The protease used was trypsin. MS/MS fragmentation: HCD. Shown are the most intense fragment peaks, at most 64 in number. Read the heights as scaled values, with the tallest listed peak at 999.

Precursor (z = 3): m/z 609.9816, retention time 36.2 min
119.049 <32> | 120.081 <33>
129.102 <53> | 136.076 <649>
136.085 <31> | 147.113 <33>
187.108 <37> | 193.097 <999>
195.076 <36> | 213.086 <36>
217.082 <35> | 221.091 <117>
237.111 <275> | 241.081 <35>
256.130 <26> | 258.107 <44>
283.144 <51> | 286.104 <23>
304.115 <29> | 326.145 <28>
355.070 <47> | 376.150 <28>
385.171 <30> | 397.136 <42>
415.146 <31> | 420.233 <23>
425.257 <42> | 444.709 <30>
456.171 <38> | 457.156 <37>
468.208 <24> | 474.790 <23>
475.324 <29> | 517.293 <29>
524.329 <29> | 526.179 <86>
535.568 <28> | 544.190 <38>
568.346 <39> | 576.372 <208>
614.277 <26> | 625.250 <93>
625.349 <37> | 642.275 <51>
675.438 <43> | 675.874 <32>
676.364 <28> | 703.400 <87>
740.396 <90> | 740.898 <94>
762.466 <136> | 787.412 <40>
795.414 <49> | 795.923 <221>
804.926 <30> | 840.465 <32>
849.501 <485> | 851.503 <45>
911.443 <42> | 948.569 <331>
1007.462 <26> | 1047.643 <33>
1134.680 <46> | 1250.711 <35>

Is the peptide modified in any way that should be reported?
No modification to report.

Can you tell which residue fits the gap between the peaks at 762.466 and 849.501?
Peak-to-peak difference 87.035; matches serine (S), residue mass 87.032.

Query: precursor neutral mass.
That works out to 1826.923 Da: (m/z − 1.00728) × 3.

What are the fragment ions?
mz,ion
129.10,y1-H2O
136.08,immonium Y
147.11,y1
187.11,SV internal
193.10,a2
217.08,TD internal
221.09,b2
258.11,QE internal
286.10,TDS-H2O internal
304.12,TDS internal
425.26,y8(2+)
474.79,y9(2+)
475.32,y4
524.33,y10(2+)
576.37,y5
625.35,y12(2+)
675.44,y6
675.87,y13(2+)
740.40,y14(2+)
740.90,y14(2+) 13C
762.47,y7
795.41,y15-H2O(2+)
795.92,y15-NH3(2+)
849.50,y8
948.57,y9
1047.64,y10
1134.68,y11

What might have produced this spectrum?
GYQETDSVVSSVTTKVK [99%]

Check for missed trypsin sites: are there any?
Number missed: 1, directly after K15.